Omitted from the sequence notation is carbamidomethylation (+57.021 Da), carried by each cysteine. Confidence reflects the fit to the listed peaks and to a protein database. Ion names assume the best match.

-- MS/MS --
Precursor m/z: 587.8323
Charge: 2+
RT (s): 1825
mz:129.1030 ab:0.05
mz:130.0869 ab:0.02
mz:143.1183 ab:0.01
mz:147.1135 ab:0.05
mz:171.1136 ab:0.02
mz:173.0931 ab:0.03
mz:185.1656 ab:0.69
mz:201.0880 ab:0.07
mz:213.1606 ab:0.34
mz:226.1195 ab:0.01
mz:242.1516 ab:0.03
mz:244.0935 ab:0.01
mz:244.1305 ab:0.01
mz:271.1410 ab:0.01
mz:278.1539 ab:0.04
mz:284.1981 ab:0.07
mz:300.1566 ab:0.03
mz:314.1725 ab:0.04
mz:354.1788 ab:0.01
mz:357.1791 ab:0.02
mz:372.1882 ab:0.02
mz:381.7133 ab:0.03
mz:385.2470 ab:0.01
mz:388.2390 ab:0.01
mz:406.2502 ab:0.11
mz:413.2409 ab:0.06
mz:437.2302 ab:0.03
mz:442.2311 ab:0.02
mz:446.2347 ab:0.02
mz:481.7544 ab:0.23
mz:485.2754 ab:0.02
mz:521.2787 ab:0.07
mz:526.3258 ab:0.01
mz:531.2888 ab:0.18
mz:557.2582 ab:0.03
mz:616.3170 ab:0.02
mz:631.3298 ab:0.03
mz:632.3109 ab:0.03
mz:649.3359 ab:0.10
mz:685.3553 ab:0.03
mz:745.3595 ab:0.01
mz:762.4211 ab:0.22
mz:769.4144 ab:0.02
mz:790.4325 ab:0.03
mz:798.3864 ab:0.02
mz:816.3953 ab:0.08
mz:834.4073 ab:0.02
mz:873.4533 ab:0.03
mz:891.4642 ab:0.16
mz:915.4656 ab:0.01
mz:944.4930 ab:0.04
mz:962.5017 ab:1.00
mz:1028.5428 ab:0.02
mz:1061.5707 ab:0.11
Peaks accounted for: 147.1135 y1 | 278.1539 y2 | 406.2502 y3 | 521.2787 y4 | 649.3359 y5 | 762.4211 y6 | 381.7133 y6^2 | 891.4642 y7 | 446.2347 y7^2 | 962.5017 y8 | 481.7544 y8^2 | 1061.5707 y9 | 531.2888 y9^2 | 213.1606 b2 | 284.1981 b3 | 413.2409 b4 | 526.3258 b5 | 769.4144 b7 | 1028.5428 b9 | 129.1030 y1-H2O | 130.0869 y1-NH3 | 388.2390 y3-H2O | 631.3298 y5-H2O | 632.3109 y5-NH3 | 873.4533 y7-H2O | 437.2302 y7-H2O^2 | 944.4930 y8-H2O | 185.1656 a2 | 385.2470 a4 | 143.1183 int VA-CO | 171.1136 int VA | 173.0931 int AE-CO | 201.0880 int AE | 242.1516 int LQ | 244.0935 int QD | 244.1305 int DK | 300.1566 int VAE | 314.1725 int AEL | 357.1791 int LQD | 372.1882 int QDK | 442.2311 int AELQ | 485.2754 int LQDK
Interpretation: IVAELQDKMK 99%
Formula: C51H91N13O16S
Cleavages seen: 9 of 9
Species: Homo sapiens
Neutral mass: 1173.650 Da

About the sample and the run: The specimen is from Homo sapiens. The enzyme used for digestion was trypsin. Fragmentation by HCD.